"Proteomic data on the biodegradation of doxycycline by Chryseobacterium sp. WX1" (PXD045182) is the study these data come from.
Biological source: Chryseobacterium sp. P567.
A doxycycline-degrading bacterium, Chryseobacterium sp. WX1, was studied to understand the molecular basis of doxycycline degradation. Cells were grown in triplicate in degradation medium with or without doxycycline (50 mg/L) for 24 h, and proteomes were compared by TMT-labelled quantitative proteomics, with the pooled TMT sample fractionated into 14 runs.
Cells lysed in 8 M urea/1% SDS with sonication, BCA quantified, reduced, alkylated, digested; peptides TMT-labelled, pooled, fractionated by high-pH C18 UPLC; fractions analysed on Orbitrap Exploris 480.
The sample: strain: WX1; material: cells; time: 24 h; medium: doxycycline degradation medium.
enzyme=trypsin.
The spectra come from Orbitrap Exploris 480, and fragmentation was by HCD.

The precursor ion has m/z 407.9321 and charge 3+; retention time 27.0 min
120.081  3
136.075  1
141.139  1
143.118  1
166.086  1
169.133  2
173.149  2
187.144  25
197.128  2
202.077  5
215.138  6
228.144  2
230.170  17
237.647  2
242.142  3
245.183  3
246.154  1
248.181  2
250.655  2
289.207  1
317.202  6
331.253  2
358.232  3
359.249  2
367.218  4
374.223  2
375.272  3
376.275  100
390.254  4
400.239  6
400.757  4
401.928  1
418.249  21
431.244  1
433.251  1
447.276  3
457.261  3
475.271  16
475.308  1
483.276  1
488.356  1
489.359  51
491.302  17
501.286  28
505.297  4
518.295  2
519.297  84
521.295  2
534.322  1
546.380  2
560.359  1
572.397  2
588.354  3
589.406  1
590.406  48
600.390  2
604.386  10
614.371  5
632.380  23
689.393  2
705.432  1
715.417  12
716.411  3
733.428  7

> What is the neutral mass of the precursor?
1220.774 Da, calculated as (m/z − 1.00728) × 3.

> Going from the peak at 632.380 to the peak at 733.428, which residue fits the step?
The gap equals 101.048 and corresponds to threonine (T), which has a residue mass of 101.048.

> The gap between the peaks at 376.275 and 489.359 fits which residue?
The observed gap, 113.084, agrees with the residue mass of leucine or isoleucine (L/I), 113.084.

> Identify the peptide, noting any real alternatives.
[TMT6plex]-STTITLK[TMT6plex] - 99%

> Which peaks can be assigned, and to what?
internal TI-CO = 187.144, internal TI-H2O = 197.128, internal TI = 215.138, intact tag = 230.170, y2++ = 245.183, a1+ = 289.207, b1+ = 317.202, y1-NH3+ = 359.249, y1+ = 376.275, a2+ = 390.254, b2-H2O+ = 400.239, precursor-H2O+++ = 401.928, b2+ = 418.249, y2+ = 489.359, a3+ = 491.302, b3-H2O+ = 501.286, b3+ = 519.297, y3-H2O+ = 572.397, y3+ = 590.406, a4+ = 604.386, b4-H2O+ = 614.371, b4+ = 632.380, a5+ = 705.432, b5-H2O+ = 715.417, b5+ = 733.428

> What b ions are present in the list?
b1, b2, b3, b4 and b5.